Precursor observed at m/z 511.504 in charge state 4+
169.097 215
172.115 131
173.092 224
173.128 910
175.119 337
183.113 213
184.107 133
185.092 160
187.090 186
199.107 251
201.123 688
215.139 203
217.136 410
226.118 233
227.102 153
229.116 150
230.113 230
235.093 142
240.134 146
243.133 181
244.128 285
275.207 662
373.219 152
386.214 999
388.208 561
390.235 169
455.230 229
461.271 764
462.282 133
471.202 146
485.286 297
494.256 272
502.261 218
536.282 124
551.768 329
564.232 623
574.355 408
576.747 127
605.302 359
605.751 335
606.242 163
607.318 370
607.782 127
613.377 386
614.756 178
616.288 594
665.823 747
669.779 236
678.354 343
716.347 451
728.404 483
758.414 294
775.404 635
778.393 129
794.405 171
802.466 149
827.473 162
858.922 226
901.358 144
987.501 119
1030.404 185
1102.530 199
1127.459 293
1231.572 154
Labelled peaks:
- b3, 230.113
- y2, 275.207
- y3, 390.235
- y4, 461.271
- y5, 574.355
- b11-H2O²⁺, 576.747
- y16³⁺, 605.302
- b13-H2O²⁺, 669.779
- y14²⁺, 794.405
- y7, 802.466
- y15²⁺, 858.922
Peptide: GATPEEDRANEADLLADKK
Estimated confidence: fairly confident
Monoisotopic mass: 2041.9916 Da; Explained intensity: 18%; Bond coverage: 8 of 18; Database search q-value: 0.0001; Organism: Ruegeria pomeroyi; Neutral mass: 2041.987 Da

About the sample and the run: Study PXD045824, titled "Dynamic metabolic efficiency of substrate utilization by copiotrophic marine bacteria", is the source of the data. Species listed for the study: Alteromonas macleodii and Ruegeria pomeroyi DSS-3. Experimental condition: strain: DSS-3; material: cells; medium: acetate. The enzyme used for digestion was trypsin. The mass spectrometer was Orbitrap Fusion.